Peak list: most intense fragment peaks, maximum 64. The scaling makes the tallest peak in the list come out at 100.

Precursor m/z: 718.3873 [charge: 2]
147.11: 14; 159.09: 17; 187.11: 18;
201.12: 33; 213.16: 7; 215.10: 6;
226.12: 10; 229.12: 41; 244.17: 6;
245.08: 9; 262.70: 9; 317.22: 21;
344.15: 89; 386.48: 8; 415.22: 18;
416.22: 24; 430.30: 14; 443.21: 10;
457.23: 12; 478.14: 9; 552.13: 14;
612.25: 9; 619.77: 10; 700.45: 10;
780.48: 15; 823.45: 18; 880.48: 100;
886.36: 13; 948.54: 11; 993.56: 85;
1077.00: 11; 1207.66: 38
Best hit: VEDVIGETYLGIK
Reliability: 0.99
Modifications: none | Chemical formula: C65H106N14O22 | Calculated mass: 1434.7606 Da | Matched intensity: 75% | Bonds covered: 8 of 12 | Precursor neutral mass: 1434.760 Da
Fragment matches: 147.11 is y1 | 317.22 is y3 | 430.30 is y4 | 823.45 is y7 | 880.48 is y8 | 993.56 is y9 | 1207.66 is y11 | 229.12 is b2 | 344.15 is b3 | 443.21 is b4 | 201.12 is a2 | 415.22 is a4 | 187.11 is int(DV-CO) | 213.16 is int(VI) | 215.10 is int(DV) | 245.08 is int(ED) | 457.23 is int(EDVI)

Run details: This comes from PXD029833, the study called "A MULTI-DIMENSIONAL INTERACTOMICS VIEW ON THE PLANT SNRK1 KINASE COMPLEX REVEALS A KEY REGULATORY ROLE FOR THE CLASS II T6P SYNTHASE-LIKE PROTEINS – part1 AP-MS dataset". The sample derives from Arabidopsis thaliana. Protease: trypsin.